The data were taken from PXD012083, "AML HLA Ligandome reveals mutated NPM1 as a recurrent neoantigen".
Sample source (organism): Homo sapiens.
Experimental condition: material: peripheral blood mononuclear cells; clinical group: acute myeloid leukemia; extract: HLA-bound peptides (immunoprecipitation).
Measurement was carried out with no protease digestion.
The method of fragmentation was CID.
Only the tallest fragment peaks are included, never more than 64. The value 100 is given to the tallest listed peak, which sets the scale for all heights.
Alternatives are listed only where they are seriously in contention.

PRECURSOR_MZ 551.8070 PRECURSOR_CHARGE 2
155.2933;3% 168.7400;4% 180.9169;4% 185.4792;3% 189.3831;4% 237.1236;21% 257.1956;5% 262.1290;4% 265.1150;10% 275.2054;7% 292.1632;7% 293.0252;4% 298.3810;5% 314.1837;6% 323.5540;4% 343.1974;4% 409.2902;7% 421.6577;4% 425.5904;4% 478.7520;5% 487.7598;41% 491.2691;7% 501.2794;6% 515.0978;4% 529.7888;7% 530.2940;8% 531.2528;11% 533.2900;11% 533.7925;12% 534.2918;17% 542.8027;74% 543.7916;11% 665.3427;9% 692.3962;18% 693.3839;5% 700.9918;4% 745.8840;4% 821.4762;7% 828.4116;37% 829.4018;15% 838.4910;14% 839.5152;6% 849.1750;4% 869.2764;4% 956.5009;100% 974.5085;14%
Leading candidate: TYMRIYKK - 95%
Calculated mass: 1101.6005 Da
Mass error: -0.9 ppm
Matched intensity: 53%
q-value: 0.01
Protein: Large ribosomal subunit protein eL21 (RPL21, P46778)
Residues: 29-36
Protein's organism: Homo sapiens
Order not fixed by the main ion series: M3-I5
Fragment annotation: 275.21: y2 | 838.49: y6 | 501.28: y7^2 | 265.12: b2 | 665.34: b5 | 828.41: b6 | 956.50: b7 | 478.75: b7^2 | 257.20: y2-18 | 821.48: y6-17 | 237.12: a2 | 542.80: prec-18^2 | 292.16: int YK